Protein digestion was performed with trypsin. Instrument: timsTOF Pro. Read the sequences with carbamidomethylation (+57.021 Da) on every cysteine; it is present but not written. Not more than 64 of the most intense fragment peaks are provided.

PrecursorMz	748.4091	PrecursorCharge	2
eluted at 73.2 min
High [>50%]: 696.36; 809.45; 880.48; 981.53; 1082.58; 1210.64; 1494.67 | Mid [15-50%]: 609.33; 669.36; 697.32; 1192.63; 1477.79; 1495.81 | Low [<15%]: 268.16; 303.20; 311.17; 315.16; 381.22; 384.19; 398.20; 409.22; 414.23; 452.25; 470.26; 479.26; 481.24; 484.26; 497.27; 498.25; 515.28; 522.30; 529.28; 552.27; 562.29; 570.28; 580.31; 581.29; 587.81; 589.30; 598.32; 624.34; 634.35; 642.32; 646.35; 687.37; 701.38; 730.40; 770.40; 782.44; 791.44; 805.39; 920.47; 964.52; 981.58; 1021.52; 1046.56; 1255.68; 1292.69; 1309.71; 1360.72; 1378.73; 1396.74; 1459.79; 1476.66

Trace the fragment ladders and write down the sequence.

The precursor is at m/z 748.4091, its charge is 2+, and its neutral mass is 1494.804 Da.

y ladder (C-terminus first), start = water + proton (19.018):
y 409.22: +390.20 = a stretch that the mass alone does not identify
y 522.30: +113.08 = L/I
y 609.33: +87.03 = S
y 696.36: +87.03 = S
y 809.45: +113.09 = L/I
y 880.48: +71.03 = A
y 981.53: +101.05 = T
y 1082.58: +101.05 = T
y 1210.64: +128.06 = Q
y 1309.71: +99.07 = V
y 1396.74: +87.03 = S
Subtract the last y ion from the whole peptide (MH+): 99.07 = V

b series, N-terminal end first, starting from the mass of a proton (1.007):
b 414.23: +413.22 = a stretch that the mass alone does not identify
b 515.28: +101.05 = T
b 687.37: +172.09 = a gap that fits A + T (order open)

These singly charged ions give only part of the sequence: VSVQTTALSSL[gap 390.20]. I and L are not distinguished.

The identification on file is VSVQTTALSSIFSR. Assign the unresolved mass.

The gap of 390.20 is FSR, calculated 390.202.
Its calculated mass is 1494.804 Da, and the precursor gives 1494.804.

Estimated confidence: firm
Fragment ions:
268.16	b3-H2O
409.22	y3
414.23	b4
497.27	b5-H2O
498.25	b5-NH3
515.28	b5
522.30	y4
598.32	b6-H2O
609.33	y5
646.35	y12-H2O 2+
669.36	b7-H2O
687.37	b7
696.36	y6
782.44	b8-H2O
791.44	y7-H2O
809.45	y7
880.48	y8
964.52	y9-NH3
981.53	y9
1082.58	y10
1192.63	y11-H2O
1210.64	y11
1292.69	y12-NH3
1309.71	y12
1378.73	y13-H2O
1396.74	y13
1495.81	precursor